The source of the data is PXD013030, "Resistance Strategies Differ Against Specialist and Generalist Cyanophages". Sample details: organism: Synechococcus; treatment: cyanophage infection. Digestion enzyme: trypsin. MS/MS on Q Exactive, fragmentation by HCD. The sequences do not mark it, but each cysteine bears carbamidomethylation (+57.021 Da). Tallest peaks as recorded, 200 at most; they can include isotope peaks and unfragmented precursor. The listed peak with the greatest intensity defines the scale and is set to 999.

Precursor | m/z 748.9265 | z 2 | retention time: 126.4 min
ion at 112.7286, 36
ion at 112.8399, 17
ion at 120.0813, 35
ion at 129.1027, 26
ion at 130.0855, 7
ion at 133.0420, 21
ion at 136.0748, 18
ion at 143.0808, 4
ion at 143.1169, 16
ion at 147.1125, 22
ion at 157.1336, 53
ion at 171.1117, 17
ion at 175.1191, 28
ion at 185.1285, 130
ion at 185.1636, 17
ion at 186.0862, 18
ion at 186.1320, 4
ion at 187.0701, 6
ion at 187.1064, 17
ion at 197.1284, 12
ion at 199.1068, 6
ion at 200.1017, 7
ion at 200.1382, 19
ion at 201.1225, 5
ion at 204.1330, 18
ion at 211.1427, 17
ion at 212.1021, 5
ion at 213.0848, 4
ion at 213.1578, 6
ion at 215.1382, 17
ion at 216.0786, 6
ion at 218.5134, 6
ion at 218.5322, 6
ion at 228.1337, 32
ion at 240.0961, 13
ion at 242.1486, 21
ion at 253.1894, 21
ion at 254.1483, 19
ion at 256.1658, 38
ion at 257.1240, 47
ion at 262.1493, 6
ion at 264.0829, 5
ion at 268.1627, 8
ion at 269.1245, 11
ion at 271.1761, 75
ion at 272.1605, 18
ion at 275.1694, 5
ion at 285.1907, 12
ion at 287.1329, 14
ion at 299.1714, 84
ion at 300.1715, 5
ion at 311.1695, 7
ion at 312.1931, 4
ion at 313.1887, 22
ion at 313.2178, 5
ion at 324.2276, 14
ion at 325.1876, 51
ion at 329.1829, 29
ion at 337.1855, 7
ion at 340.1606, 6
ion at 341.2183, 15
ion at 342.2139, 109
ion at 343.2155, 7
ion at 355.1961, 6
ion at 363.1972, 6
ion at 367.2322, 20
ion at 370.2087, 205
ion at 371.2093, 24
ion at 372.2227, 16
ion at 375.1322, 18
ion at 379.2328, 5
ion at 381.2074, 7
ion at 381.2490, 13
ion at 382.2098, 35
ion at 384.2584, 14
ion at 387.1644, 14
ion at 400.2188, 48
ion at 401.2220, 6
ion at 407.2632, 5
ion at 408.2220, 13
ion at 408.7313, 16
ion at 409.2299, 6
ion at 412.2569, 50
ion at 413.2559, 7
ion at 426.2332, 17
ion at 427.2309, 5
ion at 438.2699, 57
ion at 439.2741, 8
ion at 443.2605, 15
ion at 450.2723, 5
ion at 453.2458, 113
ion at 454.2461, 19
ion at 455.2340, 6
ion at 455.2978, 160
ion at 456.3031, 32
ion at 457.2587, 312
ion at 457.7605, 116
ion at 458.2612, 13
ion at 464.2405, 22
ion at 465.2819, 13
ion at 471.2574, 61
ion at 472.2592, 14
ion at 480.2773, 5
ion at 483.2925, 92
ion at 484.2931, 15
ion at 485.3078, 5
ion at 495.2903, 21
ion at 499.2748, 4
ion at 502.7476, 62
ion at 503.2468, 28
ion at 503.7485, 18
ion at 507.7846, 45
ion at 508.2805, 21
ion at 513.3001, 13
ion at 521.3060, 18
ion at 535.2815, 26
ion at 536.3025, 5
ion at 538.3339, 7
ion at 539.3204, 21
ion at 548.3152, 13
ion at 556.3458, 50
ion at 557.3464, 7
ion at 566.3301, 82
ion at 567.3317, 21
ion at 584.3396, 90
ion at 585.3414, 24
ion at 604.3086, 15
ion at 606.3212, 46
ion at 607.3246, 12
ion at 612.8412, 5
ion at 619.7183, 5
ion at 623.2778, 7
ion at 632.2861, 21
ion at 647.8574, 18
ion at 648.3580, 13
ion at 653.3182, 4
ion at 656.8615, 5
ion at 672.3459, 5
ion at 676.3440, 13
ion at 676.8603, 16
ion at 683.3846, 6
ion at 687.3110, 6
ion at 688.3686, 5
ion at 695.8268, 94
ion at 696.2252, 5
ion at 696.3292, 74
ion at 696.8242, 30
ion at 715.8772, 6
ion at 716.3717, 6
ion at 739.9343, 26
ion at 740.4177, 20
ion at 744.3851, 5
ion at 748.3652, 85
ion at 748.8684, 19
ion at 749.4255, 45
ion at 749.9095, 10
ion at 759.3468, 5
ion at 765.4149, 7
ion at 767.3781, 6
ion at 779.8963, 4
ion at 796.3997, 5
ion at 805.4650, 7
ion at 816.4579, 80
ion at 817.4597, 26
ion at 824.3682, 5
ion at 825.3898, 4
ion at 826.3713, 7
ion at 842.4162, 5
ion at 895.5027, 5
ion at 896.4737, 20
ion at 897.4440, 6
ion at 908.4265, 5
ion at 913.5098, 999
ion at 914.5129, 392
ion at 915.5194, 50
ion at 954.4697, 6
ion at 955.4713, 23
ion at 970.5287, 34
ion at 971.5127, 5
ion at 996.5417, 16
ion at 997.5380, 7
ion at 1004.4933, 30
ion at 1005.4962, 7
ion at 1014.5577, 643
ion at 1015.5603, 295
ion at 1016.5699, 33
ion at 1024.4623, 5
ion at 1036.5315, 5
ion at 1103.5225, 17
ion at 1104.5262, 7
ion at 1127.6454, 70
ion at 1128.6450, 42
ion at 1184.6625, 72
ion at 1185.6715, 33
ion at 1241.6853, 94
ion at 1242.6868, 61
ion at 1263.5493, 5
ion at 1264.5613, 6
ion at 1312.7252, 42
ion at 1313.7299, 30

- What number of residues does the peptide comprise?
  Length: 16 residues.

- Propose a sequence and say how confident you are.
  LAAGGITPPIAATTSR
Probability: 99%

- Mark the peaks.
  175.1191 y1 +R, 262.1493 y2 +S, 363.1972 y3 +T, 535.2815 y5 +AT, 606.3212 y6 +A, 816.4579 y8 +PI, 408.7313 y8^2, 913.5098 y9 +P, 457.2587 y9^2, 1014.5577 y10 +T, 507.7846 y10^2, 1127.6454 y11 +I, 1184.6625 y12 +G, 1241.6853 y13 +G, 1312.7252 y14 +A, 656.8615 y14^2, 185.1285 b2 +LA, 256.1658 b3 +A, 313.1887 b4 +G, 370.2087 b5 +G, 483.2925 b6 +I, 584.3396 b7 +T, 400.2188 y8-17^2, 895.5027 y9-18, 996.5417 y10-18, 499.2748 y10-17^2, 647.8574 y14-18^2, 683.3846 y15-18^2, 465.2819 b6-18, 566.3301 b7-18, 157.1336 a2, 285.1907 a4, 342.2139 a5, 455.2978 a6, 556.3458 a7, 740.4177 prec-17^2, 143.0808 int. AA, 143.1169 int. GI-28, 171.1117 int. GI, 186.0862 int. AGG, 197.1284 int. IT-18, 199.1068 int. TP, 200.1017 int. AAG, 211.1427 int. PI, 215.1382 int. IT, 228.1337 int. GGI, 254.1483 int. GIT-18, 257.1240 int. AAGG, 272.1605 int. GIT, 299.1714 int. AGGI, 312.1931 int. ITP, 329.1829 int. GGIT, 379.2328 int. PPIA, 450.2723 int. PPIAA, 186.1320 b2 isotope, 300.1715 int. AGGI isotope, 343.2155 a5 isotope, 371.2093 b5 isotope, 409.2299 y8^2 isotope, 456.3031 a6 isotope, 457.7605 y9^2 isotope, 458.2612 y9^2 2nd isotope, 484.2931 b6 isotope, 557.3464 a7 isotope, 567.3317 b7-18 isotope, 585.3414 b7 isotope, 607.3246 y6 isotope, 648.3580 y14-18^2 isotope, 817.4597 y8 isotope, 914.5129 y9 isotope, 915.5194 y9 2nd isotope, 997.5380 y10-18 isotope, 1015.5603 y10 isotope, 1016.5699 y10 2nd isotope, 1128.6450 y11 isotope, 1185.6715 y12 isotope, 1242.6868 y13 isotope, 1313.7299 y14 isotope

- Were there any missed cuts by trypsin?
  Missed cleavages: none.

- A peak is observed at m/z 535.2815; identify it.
  It is y5 at m/z 535.2815: the last 5 residues (ATTSR), charge 1+.

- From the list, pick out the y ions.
  y1, y2, y3, y5, y6, y8, y9, y10, y11, y12, y13 and y14.